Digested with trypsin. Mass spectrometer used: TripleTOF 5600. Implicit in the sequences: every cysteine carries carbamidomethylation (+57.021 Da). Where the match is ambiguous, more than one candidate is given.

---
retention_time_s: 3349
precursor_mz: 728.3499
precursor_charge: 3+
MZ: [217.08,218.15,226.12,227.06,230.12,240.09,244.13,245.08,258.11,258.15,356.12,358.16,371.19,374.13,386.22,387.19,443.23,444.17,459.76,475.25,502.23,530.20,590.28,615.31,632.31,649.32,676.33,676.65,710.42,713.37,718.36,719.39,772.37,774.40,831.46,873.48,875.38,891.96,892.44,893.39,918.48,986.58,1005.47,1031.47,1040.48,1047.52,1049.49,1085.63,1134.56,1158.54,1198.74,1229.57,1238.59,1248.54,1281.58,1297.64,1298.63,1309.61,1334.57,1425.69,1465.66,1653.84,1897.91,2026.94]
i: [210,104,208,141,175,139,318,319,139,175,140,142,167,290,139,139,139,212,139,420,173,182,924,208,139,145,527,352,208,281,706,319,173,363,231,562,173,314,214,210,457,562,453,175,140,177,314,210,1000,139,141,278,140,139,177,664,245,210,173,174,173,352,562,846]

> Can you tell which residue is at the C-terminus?
Lysine, i.e. K.

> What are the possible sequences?
GVEDELDKYSESLKDAQEK
ID confidence: 0.99

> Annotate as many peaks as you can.
m/z 217.08: int SE
m/z 227.06: int ED-18
m/z 244.13: int DK
m/z 245.08: int ED
m/z 258.11: int QE
m/z 258.15: a3
m/z 358.16: int DEL
m/z 387.19: y3-17
m/z 444.17: int DAQE
m/z 459.76: y8^2+
m/z 475.25: y4
m/z 590.28: y5
m/z 649.32: y11^2+
m/z 713.37: y12^2+
m/z 718.36: y6
m/z 831.46: y7
m/z 918.48: y8
m/z 1005.47: y17-17^2+
m/z 1031.47: b9-18
m/z 1047.52: y9
m/z 1049.49: b9
m/z 1134.56: y10
m/z 1248.54: b11-17
m/z 1297.64: y11
m/z 1334.57: b12-18
m/z 1465.66: b13
m/z 1653.84: y14
m/z 1897.91: y16
m/z 2026.94: y17

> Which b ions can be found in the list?
b9 and b13.

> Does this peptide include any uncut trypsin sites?
Missed after K8 and K14; count 2.

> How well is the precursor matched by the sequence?
That is an error of +0.1 ppm, since the calculated m/z is 728.3499.

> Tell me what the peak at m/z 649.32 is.
It is y11^2+ at m/z 649.32: the last 11 residues (YSESLKDAQEK), charge 2+.